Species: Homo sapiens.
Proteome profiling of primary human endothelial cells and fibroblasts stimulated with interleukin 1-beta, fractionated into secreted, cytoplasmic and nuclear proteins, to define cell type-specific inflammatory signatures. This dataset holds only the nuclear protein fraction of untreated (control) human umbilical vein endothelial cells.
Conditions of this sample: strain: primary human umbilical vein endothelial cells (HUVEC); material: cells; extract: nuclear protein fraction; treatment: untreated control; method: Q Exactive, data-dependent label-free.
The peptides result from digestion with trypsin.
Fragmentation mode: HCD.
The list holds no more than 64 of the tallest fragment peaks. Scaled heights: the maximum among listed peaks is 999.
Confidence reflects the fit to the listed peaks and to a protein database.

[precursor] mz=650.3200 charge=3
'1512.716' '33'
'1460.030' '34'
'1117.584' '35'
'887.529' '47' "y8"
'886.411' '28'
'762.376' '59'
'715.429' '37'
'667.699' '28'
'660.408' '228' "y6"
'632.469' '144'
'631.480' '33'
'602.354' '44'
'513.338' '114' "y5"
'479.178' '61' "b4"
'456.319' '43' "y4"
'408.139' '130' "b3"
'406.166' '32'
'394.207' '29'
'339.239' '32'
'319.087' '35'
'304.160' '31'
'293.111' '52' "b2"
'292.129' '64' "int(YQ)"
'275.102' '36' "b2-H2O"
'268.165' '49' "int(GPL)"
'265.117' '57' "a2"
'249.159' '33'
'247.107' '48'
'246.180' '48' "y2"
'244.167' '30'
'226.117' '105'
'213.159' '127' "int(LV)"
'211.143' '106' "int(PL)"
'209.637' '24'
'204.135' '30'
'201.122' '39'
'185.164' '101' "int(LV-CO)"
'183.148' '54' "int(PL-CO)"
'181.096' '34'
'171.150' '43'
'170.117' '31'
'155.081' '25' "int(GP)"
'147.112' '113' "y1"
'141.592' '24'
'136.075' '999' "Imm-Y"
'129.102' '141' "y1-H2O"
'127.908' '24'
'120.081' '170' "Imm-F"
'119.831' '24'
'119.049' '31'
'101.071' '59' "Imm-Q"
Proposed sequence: YEDAYQYQNIFGPLVK picked at isotope +1
Est. probability: 0.80
Precursor neutral mass: 1947.938 Da (M+1 peak)